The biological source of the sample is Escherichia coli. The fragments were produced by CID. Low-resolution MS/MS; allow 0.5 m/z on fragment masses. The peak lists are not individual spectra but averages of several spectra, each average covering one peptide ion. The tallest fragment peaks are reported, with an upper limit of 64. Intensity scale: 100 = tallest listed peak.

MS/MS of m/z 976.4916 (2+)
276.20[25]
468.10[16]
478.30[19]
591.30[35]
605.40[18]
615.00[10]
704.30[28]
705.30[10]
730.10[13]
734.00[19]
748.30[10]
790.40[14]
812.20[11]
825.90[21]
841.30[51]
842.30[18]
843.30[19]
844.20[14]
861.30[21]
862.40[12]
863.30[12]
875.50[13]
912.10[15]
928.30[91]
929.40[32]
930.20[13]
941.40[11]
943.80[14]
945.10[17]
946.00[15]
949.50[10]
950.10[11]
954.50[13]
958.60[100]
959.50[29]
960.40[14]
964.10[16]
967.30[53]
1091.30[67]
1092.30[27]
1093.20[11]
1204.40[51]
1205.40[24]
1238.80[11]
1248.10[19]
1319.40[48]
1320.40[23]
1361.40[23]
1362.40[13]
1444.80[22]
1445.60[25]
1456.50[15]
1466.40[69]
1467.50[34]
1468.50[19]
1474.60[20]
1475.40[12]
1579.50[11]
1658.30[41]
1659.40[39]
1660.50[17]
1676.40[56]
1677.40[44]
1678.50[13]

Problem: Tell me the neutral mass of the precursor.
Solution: It comes to 1950.969 Da, via (m/z − 1.00728) × 2.

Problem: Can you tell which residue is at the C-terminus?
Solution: Arginine, R.

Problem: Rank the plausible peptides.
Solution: ETAAIFDLYSHLLSDTR
Confidence in the match: 0.99

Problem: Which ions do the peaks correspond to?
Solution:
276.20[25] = y2
468.10[16] = b5-H2O
478.30[19] = ?
591.30[35] = y5
605.40[18] = ?
615.00[10] = b6-H2O
704.30[28] = y6
705.30[10] = y6 13C
730.10[13] = b7-H2O
734.00[19] = y12(2+)
748.30[10] = b7
790.40[14] = y13(2+)
812.20[11] = ?
825.90[21] = y14(2+)
841.30[51] = y7
842.30[18] = y7 13C
843.30[19] = b8-H2O
844.20[14] = ?
861.30[21] = b8
862.40[12] = b8 13C
863.30[12] = ?
875.50[13] = ?
912.10[15] = y16(2+)
928.30[91] = y8
929.40[32] = y8 13C
930.20[13] = ?
941.40[11] = ?
943.80[14] = ?
945.10[17] = ?
946.00[15] = ?
949.50[10] = ?
950.10[11] = ?
954.50[13] = ?
958.60[100] = ?
959.50[29] = ?
960.40[14] = ?
964.10[16] = ?
967.30[53] = precursor-H2O(2+)
1091.30[67] = y9
1092.30[27] = y9 13C
1093.20[11] = ?
1204.40[51] = y10
1205.40[24] = y10 13C
1238.80[11] = ?
1248.10[19] = ?
1319.40[48] = y11
1320.40[23] = y11 13C
1361.40[23] = b12
1362.40[13] = b12 13C
1444.80[22] = ?
1445.60[25] = ?
1456.50[15] = b13-H2O
1466.40[69] = y12
1467.50[34] = y12 13C
1468.50[19] = ?
1474.60[20] = b13
1475.40[12] = b13 13C
1579.50[11] = y13
1658.30[41] = ?
1659.40[39] = ?
1660.50[17] = ?
1676.40[56] = b15
1677.40[44] = b15 13C
1678.50[13] = ?

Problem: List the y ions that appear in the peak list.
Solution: y2, y5, y6, y7, y8, y9, y10, y11, y12, y13, y14 and y16.